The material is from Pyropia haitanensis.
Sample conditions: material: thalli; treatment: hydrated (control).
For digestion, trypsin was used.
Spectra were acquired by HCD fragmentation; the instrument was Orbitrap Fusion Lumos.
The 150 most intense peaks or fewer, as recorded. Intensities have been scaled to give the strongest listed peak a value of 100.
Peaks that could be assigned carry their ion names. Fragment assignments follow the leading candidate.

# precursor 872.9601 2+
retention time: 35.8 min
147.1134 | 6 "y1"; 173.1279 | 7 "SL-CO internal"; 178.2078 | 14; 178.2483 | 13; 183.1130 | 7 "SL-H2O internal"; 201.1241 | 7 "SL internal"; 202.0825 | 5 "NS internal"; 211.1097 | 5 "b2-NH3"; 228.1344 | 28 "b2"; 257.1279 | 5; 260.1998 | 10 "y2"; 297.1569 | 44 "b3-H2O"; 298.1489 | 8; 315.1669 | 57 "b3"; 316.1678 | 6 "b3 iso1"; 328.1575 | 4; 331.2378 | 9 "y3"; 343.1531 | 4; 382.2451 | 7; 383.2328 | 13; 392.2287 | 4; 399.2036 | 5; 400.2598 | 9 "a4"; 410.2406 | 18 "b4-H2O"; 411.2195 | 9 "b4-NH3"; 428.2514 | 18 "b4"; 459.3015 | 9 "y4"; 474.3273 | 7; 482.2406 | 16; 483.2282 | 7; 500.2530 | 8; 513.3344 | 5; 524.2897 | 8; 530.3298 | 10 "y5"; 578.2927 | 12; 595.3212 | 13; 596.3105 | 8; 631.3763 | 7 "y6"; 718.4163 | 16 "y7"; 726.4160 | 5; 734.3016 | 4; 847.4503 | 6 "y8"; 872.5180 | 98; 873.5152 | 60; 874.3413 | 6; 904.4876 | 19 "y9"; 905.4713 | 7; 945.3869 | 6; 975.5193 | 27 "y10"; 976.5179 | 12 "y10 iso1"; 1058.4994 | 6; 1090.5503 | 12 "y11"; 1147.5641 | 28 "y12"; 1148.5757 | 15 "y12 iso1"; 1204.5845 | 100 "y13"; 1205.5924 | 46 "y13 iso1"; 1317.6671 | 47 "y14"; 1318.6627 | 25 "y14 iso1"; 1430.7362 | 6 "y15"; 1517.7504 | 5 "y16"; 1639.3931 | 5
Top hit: LNSLLGGDAGESTAQALK
Posterior probability: 0.99
Calculated monoisotopic mass: 1743.9003 Da | Precursor error: +3.1 ppm | Share of listed intensity explained: 64% | Bonds covered: 16 of 17 | Source protein: Uncharacterized protein (I4F81_000607, A0ACC3BJ97) | Location: 4-21 | Stretches of unproven order: L1-N2